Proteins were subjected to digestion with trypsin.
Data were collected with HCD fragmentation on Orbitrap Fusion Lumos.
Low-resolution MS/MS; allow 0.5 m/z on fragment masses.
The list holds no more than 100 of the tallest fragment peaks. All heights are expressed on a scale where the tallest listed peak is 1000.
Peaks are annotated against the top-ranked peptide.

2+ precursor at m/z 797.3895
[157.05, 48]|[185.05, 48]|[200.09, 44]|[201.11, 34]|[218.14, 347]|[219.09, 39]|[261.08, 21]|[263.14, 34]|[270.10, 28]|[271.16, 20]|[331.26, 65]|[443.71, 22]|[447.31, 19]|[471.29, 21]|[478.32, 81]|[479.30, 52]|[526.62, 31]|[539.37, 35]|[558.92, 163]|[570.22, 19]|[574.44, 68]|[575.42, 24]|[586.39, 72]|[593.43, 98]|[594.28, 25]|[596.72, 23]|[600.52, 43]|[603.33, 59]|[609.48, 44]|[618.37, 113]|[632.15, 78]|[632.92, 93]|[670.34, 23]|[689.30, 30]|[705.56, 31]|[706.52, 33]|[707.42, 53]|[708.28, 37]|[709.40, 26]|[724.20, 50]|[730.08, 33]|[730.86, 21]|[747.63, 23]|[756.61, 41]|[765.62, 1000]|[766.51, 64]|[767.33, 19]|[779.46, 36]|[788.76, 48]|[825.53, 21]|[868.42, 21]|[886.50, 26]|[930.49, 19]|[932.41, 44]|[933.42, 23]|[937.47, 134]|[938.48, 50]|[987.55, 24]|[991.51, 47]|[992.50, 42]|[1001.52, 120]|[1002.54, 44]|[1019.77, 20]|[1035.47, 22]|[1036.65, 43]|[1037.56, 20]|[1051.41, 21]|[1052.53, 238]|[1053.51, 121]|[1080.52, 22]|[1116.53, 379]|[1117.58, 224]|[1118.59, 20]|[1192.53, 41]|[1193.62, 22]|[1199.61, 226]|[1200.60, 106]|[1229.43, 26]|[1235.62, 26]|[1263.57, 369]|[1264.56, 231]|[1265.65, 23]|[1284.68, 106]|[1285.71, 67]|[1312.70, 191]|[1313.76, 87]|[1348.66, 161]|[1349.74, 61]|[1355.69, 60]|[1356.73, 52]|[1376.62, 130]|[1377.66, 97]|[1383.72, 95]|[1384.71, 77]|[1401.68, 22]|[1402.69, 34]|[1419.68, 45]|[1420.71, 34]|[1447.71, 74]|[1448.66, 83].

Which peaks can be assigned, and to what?
218.14: y2 | 331.26: y3 | 478.32: y4 | 593.43: y5 | 991.51: y8 | 185.05: b2 | 447.31: b4 | 603.33: b5 | 886.50: b7 | 1001.52: b8 | 1116.53: b9 | 558.92: b9^2+ | 1263.57: b10 | 1376.62: b11 | 1447.71: b12 | 586.39: b5-NH3 | 868.42: b7-H2O | 1235.62: a10 | 1348.66: a11 | 1419.68: a12 | 594.28: y5 isotope | 1002.54: b8 isotope | 1117.58: b9 isotope | 1264.56: b10 isotope | 1377.66: b11 isotope | 1448.66: b12 isotope

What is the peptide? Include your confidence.
ALM[Oxidation]DRPWDDFIAK
Estimated confidence: confident

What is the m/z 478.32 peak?
m/z 478.32 corresponds to y4, i.e. the last 4 residues (FIAK), charge 1+.

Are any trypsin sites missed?
Missed cleavages: none.

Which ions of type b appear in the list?
b2, b4, b5, b7, b8, b9, b10, b11 and b12.